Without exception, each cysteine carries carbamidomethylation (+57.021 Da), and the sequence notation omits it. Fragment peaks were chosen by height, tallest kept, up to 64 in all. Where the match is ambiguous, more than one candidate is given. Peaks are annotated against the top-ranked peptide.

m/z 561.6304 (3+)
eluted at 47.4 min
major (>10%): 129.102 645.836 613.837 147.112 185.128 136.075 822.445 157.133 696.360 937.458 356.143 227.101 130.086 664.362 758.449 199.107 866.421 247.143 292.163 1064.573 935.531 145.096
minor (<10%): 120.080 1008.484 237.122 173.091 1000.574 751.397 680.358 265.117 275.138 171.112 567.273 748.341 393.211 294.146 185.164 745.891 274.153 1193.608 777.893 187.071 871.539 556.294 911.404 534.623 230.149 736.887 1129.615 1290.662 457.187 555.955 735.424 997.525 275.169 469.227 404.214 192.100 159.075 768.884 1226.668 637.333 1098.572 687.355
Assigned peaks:
  129.102 y1-H2O
  645.836 y11(2+)
  613.837 y11-CH4SO(2+)
  147.112 y1
  136.075 immonium Y
  822.445 y7
  696.360 y12(2+)
  356.143 PQ[+0.9840]E internal
  130.086 y1-NH3
  664.362 y12-CH4SO(2+)
  758.449 y7-CH4SO
  292.163 b2
  1064.573 y9
  935.531 y8
  237.122 b4-NH3(2+)
  1000.574 y9-CH4SO
  275.138 b2-NH3
  748.341 b6
  393.211 b3
  294.146 y2
  745.891 y13-CH4SO(2+)
  274.153 b2-H2O
  1193.608 y10
  777.893 y13(2+)
  556.294 precursor-NH3(3+) iso1
  230.149 y2-CH4SO
  1129.615 y10-CH4SO
  1290.662 y11
  457.187 TPQ[+0.9840]E internal
  555.955 precursor-NH3(3+)
  469.227 PQ[+0.9840]EI internal
  768.884 b13(2+)
  1226.668 y11-CH4SO
  687.355 y12-H2O(2+)
Peptide: KYTPQ[+0.9840]EISARTLM[+15.9949]K
Probability: 98%
Modified residues: deamidation on Q5 and oxidation on M13 | Chemical formula: C73H123N19O24S | Calculated mass: 1681.8709 Da | Matched intensity: 65% | Cleavages seen: 9 of 13 | Order not shown by the fragments: S8-L12

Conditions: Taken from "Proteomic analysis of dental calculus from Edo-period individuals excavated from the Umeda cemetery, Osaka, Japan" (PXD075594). The peptides come from proteins digested with trypsin. Instrument and fragmentation method: Q Exactive Plus, HCD.